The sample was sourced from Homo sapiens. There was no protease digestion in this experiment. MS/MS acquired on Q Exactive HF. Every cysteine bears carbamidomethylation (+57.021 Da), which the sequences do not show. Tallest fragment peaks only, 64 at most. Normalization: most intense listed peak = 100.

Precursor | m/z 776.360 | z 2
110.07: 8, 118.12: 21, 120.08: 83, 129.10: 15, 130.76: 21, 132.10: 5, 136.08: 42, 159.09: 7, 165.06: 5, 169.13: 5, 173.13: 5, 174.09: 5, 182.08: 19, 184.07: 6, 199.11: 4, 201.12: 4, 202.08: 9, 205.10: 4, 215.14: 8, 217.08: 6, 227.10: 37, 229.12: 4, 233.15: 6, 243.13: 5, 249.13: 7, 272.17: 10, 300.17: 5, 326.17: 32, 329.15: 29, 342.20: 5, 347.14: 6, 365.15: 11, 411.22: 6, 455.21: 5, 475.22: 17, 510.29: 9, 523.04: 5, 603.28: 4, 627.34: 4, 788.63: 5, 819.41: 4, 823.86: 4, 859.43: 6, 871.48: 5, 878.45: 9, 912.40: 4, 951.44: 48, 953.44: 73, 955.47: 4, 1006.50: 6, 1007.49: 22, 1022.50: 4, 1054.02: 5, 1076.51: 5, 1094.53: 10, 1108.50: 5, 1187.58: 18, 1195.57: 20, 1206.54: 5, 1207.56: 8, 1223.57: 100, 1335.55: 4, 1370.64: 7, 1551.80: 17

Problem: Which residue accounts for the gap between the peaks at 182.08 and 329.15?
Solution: Here the gap is 147.07, a match for phenylalanine (F) with its residue mass of 147.07.

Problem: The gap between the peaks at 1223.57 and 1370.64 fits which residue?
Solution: It works out to 147.07, which fits phenylalanine (F) (residue mass 147.07).

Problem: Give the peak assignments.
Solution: 182.08: y1+ +Y | 329.15: y2+ +F | 1187.58: y9+ | 202.08: b2+ +NS | 365.15: b3+ +Y | 878.45: b7+ | 1007.49: b8+ +E | 1094.53: b9+ +S | 1223.57: b10+ +E | 1370.64: b11+ +F | 184.07: b2-H2O+ | 347.14: b3-H2O+ | 1076.51: b9-H2O+ | 1206.54: b10-NH3+ | 603.28: b10-H2O++ | 174.09: a2+ | 1195.57: a10+ | 215.14: internal-LE-CO | 217.08: internal-ES | 243.13: internal-LE | 120.08: Imm-F | 136.08: Imm-Y

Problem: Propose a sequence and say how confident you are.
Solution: NSYPRFLESEFY 99%

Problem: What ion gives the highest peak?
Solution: Assignment for m/z 1223.57: b10+, i.e. the first 10 residues (NSYPRFLESE), charge 1+.

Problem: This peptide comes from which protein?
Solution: Regulator of G-protein signaling 2 (RGS2, P41220), residues 184 to 195.

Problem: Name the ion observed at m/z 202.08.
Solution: Peak at m/z 202.08, assigned b2+: the first 2 residues (NS), charge 1+.

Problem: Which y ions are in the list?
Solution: y1, y2 and y9.